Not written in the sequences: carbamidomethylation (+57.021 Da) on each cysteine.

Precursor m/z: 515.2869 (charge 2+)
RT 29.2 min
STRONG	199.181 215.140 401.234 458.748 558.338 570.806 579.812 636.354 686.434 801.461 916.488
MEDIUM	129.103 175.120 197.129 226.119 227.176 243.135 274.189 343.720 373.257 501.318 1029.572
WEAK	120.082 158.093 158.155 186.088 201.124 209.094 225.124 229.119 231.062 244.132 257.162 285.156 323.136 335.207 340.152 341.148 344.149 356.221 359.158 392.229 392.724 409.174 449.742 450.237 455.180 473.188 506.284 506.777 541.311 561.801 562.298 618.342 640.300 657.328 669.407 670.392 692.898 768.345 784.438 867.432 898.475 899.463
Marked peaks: y(1) +R (175.120), y(2) +V (274.189), y(3) +V (373.257), y(4) +Q (501.318), y(5) +G (558.338), y(6) +K (686.434), y(6)++ (343.720), y(7) +D (801.461), y(7)++ (401.234), y(8) +D (916.488), y(8)++ (458.748), b(2) +LD (229.119), b(3) +D (344.149), b(6) +KGQ (657.328), y(1)-NH3 (158.093), y(2)-NH3 (257.162), y(5)-NH3 (541.311), y(6)-NH3 (669.407), y(6)-NH3++ (335.207), y(7)-NH3 (784.438), y(7)-H2O++ (392.229), y(7)-NH3++ (392.724), y(8)-H2O (898.475), y(8)-NH3 (899.463), y(8)-H2O++ (449.742), y(8)-NH3++ (450.237), b(6)-NH3 (640.300), a(2) (201.124), p-H2O++ (506.284), p-NH3++ (506.777), p (1029.572), int(GQ) (186.088), int(DD) (231.062), int(DK) (244.132), int(GQV) (285.156), int(DDK) (359.158)
First choice: LDDKGQVVR
Conf.: 99%
Mods: none
Calculated monoisotopic mass: 1028.5615 Da
Error: -2.1 ppm
Protein match: Gamma-butyrobetaine dioxygenase (BBOX1, O75936)
Observed mass: 1028.559 Da
Stretches of unproven order: none

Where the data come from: Origin (species): Homo sapiens. For these spectra the fragmentation method was HCD.